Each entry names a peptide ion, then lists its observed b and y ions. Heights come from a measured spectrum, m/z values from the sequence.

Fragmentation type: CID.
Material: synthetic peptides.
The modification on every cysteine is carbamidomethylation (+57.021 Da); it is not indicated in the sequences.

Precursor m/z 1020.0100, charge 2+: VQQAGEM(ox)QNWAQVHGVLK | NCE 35
1002.4309 = 999 [b9]
851.5098 = 579 [y8]
553.3456 = 519 [y5]
416.2867 = 400 [y4]
780.4727 = 360 [y7]
946.9572 = 340 [b17(2+)]
652.4141 = 330 [y6]
1037.5891 = 330 [y9]
906.4465 = 320 [y16(2+)]
842.4172 = 310 [y15(2+)]
1151.6320 = 300 [y10]
1612.7900 = 290 [y14]
1426.7260 = 240 [y12]
1623.7333 = 240 [b14]
1279.6906 = 220 [y11]
1486.6743 = 210 [b13]
1188.5103 = 160 [b10]
806.8987 = 150 [y14(2+)]
1259.5474 = 130 [b11]
1683.8271 = 110 [y15]
888.3880 = 100 [b8]
1387.6060 = 100 [b12]
613.2940 = 90 [b6]
890.4152 = 90 [b16(2+)]
1779.8231 = 90 [b16]
427.2299 = 80 [b4]
760.3294 = 80 [b7]
970.4758 = 80 [y17(2+)]
356.1928 = 70 [b3]
778.3879 = 50 [y13(2+)]
484.2514 = 30 [b5]
576.3196 = 30 [y10(2+)]
713.8666 = 30 [y12(2+)]
840.8810 = 30 [b15(2+)]
1555.7686 = 30 [y13]
1811.8857 = 30 [y16]
359.2653 = 20 [y3]
1680.7548 = 20 [b15]

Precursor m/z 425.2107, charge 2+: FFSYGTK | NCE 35
555.2773 = 999 [y5]
295.1441 = 280 [b2]
702.3457 = 120 [y6]
468.2453 = 50 [y4]
703.3086 = 50 [b6]
305.1819 = 30 [y3]
382.1761 = 30 [b3]

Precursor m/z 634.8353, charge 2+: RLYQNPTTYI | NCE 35
561.3143 = 999 [b4]
974.5054 = 999 [b8]
569.2880 = 877 [b9(2+)]
295.1652 = 571 [y2]
594.3134 = 408 [y5]
675.3573 = 387 [b5]
873.4577 = 245 [b7]
708.3563 = 102 [y6]
1137.5687 = 102 [b9]
396.2129 = 82 [y3]
433.2558 = 41 [b3]
487.7563 = 41 [b8(2+)]
836.4149 = 20 [y7]

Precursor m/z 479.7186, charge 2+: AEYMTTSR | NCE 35
758.3502 = 999 [y6]
464.2463 = 320 [y4]
201.0870 = 300 [b2]
379.6787 = 260 [y6(2+)]
595.2868 = 260 [y5]
364.1503 = 210 [b3]
596.2385 = 150 [b5]
363.1987 = 120 [y3]
495.1908 = 90 [b4]
175.1190 = 60 [y1]
262.1510 = 40 [y2]
444.2000 = 30 [y7(2+)]
784.3182 = 30 [b7]
697.2861 = 20 [b6]

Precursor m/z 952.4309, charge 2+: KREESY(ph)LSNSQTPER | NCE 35
888.3834 = 999 [y14(2+)]
1361.5732 = 230 [y11]
543.2885 = 200 [b4]
401.2143 = 180 [y3]
918.4276 = 170 [y8]
717.3526 = 140 [y6]
831.3955 = 130 [y7]
873.3502 = 130 [b6]
1729.7429 = 130 [b14]
1031.5116 = 120 [y9]
502.2620 = 100 [y4]
986.4343 = 100 [b7]
1402.5999 = 90 [b11]
1503.6476 = 90 [b12]
1619.6584 = 90 [y13]
1187.5093 = 80 [b9]
1274.5413 = 70 [y10]
285.2033 = 50 [b2]
414.2459 = 50 [b3]
630.3206 = 50 [y5]
681.2903 = 30 [y11(2+)]
752.3274 = 30 [b12(2+)]
1073.4663 = 30 [b8]
516.2595 = 20 [y9(2+)]
865.3751 = 20 [b14(2+)]
1490.6158 = 20 [y12]
459.7174 = 10 [y8(2+)]
594.2582 = 10 [b9(2+)]
810.3329 = 10 [y13(2+)]

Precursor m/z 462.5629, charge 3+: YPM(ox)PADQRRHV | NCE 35
348.2066 = 999 [y5(2+)]
408.1588 = 509 [b3]
441.2386 = 220 [y7(2+)]
691.2756 = 220 [b6]
489.7650 = 180 [y8(2+)]
563.2827 = 170 [y9(2+)]
611.8091 = 80 [y10(2+)]
261.1234 = 20 [b2]
634.8013 = 20 [b10(2+)]

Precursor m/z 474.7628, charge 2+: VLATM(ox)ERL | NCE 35
736.3658 = 999 [y6]
213.1598 = 330 [b2]
665.3287 = 220 [y5]
368.6866 = 180 [y6(2+)]
409.2155 = 170 [b7(2+)]
417.2456 = 90 [y3]
425.2286 = 90 [y7(2+)]
564.2810 = 80 [y4]
284.1969 = 70 [b3]
532.2800 = 40 [b5]
849.4499 = 40 [y7]
288.2030 = 30 [y2]
385.2445 = 30 [b4]
817.4236 = 10 [b7]

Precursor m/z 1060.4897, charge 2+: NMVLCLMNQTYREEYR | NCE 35
1782.7971 = 999 [b14]
1016.4796 = 643 [y7]
338.1823 = 322 [y2]
1653.7546 = 305 [b13]
915.4319 = 271 [y6]
1945.8605 = 186 [b15]
467.2249 = 135 [y3]
596.2675 = 135 [y4]
1003.4683 = 135 [y15(2+)]
937.9480 = 119 [y14(2+)]
1524.7120 = 119 [b12]
345.1591 = 102 [b3]
751.8564 = 102 [y11(2+)]
629.7942 = 85 [y9(2+)]
831.8718 = 85 [y12(2+)]
752.3686 = 68 [y5]
762.8596 = 68 [b12(2+)]
862.3984 = 68 [b7]
888.4138 = 68 [y13(2+)]
458.2432 = 51 [b4]
572.7727 = 51 [y8(2+)]
731.3578 = 51 [b6]
973.4339 = 51 [b15(2+)]
1104.4999 = 51 [b9]
1144.5382 = 51 [y8]
1258.5811 = 51 [y9]
1389.6216 = 51 [y10]
1662.7363 = 51 [y12]
891.9022 = 34 [b14(2+)]
1205.5476 = 34 [b10]
827.3809 = 17 [b13(2+)]
976.4413 = 17 [b8]

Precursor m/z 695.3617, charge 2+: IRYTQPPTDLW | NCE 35
662.3621 = 999 [b5]
728.3614 = 929 [y6]
593.3168 = 480 [b10(2+)]
1185.6262 = 130 [b10]
1072.5422 = 90 [b9]
536.7747 = 60 [b9(2+)]
534.2559 = 50 [y4]
1120.5310 = 50 [y9]
318.1812 = 40 [y2]
957.4677 = 40 [y8]
270.1924 = 30 [b2]
759.4148 = 30 [b6]
856.4199 = 30 [y7]
205.0972 = 20 [y1]
631.3086 = 20 [y5]
638.8196 = 10 [y10(2+)]

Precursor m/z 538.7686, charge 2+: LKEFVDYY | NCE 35
895.4560 = 999 [b7]
617.3657 = 839 [b5]
732.3926 = 420 [b6]
182.0812 = 410 [y1]
345.1445 = 400 [y2]
835.3509 = 360 [y6]
460.1714 = 330 [y3]
518.2973 = 240 [b4]
448.2316 = 230 [b7(2+)]
242.1863 = 170 [b2]
559.2399 = 110 [y4]
371.2289 = 80 [b3]
706.3083 = 50 [y5]
963.4458 = 40 [y7]
482.2266 = 10 [y7(2+)]

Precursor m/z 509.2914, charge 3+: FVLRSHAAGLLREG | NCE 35
406.2323 = 999 [b7(2+)]
644.3726 = 799 [y6]
640.3651 = 779 [y12(2+)]
715.4097 = 649 [y7]
441.7509 = 569 [b8(2+)]
370.7137 = 500 [b6(2+)]
470.2616 = 310 [b9(2+)]
474.2671 = 270 [y4]
740.4202 = 230 [b6]
786.4468 = 210 [y8]
689.8993 = 180 [y13(2+)]
587.3511 = 160 [y5]
361.1830 = 100 [y3]
526.8036 = 90 [b10(2+)]
247.1441 = 80 [b2]
583.3456 = 70 [b11(2+)]
462.2565 = 50 [y9(2+)]
358.2085 = 40 [y7(2+)]
393.7271 = 40 [y8(2+)]
603.3613 = 30 [b5]
661.3962 = 30 [b12(2+)]
811.4573 = 20 [b7]
294.1792 = 10 [y5(2+)]
516.3293 = 10 [b4]
725.9175 = 10 [b13(2+)]

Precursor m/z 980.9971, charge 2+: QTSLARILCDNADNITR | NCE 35
803.4006 = 999 [y7]
503.2936 = 774 [y4]
1158.5936 = 677 [b10]
1458.7006 = 483 [b13]
1460.7274 = 161 [y12]
786.8754 = 97 [b14(2+)]
1191.5422 = 97 [y10]
1304.6263 = 97 [y11]
866.4440 = 64 [y15(2+)]
883.5359 = 64 [b8]
918.4276 = 64 [y8]
1078.4583 = 64 [y9]
657.3679 = 32 [b6]
770.4519 = 32 [b7]
1343.6736 = 32 [b12]